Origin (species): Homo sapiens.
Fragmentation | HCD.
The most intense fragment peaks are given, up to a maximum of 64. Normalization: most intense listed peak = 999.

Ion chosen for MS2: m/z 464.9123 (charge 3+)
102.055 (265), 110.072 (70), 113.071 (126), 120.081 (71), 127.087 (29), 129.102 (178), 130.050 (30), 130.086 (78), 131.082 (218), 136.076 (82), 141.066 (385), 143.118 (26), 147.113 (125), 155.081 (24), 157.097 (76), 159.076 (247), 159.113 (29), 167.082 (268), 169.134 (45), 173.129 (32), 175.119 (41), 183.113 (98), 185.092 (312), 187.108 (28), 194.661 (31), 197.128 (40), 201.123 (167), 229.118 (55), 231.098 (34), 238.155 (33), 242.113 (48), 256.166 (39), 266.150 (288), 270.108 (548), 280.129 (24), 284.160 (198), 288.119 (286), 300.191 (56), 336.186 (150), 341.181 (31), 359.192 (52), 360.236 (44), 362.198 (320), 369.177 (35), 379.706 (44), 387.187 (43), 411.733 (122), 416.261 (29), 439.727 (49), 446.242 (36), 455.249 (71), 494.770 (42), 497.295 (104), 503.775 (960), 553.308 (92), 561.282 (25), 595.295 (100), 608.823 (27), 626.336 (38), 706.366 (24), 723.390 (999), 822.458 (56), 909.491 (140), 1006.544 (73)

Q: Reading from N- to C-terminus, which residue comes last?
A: Lysine [K].

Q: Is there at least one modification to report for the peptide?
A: No.

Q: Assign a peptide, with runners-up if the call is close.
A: GTEVPSVPEHGRK (confidence 99%)

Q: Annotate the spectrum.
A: y1+ = 147.113, y3+ = 360.236, y4+ = 497.295, y5+ = 626.336, y6+ = 723.390, y6++ = 362.198, y7+ = 822.458, y7++ = 411.733, y8+ = 909.491, y8++ = 455.249, y9+ = 1006.544, y9++ = 503.775, y10++ = 553.308, b2+ = 159.076, b3+ = 288.119, b4+ = 387.187, y1-H2O+ = 129.102, y1-NH3+ = 130.086, y6-NH3+ = 706.366, y8-H2O++ = 446.242, y9-H2O++ = 494.770, y11-H2O++ = 608.823, b2-H2O+ = 141.066, b3-H2O+ = 270.108, b4-H2O+ = 369.177, a2+ = 131.082, a4+ = 359.192, internal-PS-CO = 157.097, internal-SV-CO = 159.113, internal-PS-H2O = 167.082, internal-VP-CO = 169.134, internal-PS = 185.092, internal-SV = 187.108, internal-VP = 197.128, internal-EV-CO = 201.123, internal-EV = 229.118, internal-TE = 231.098, internal-VPS-H2O = 266.150, internal-VPS = 284.160, E immonium = 102.055, H immonium = 110.072

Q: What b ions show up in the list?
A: b2, b3 and b4.

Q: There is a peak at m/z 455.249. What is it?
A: The ion observed at m/z 455.249 is y8++. It represents the last 8 residues (SVPEHGRK), charge 2+.

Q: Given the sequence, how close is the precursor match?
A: Error in ppm: -0.5 (calculated m/z 464.9125).

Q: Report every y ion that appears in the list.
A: y1, y3, y4, y5, y6, y7, y8, y9 and y10.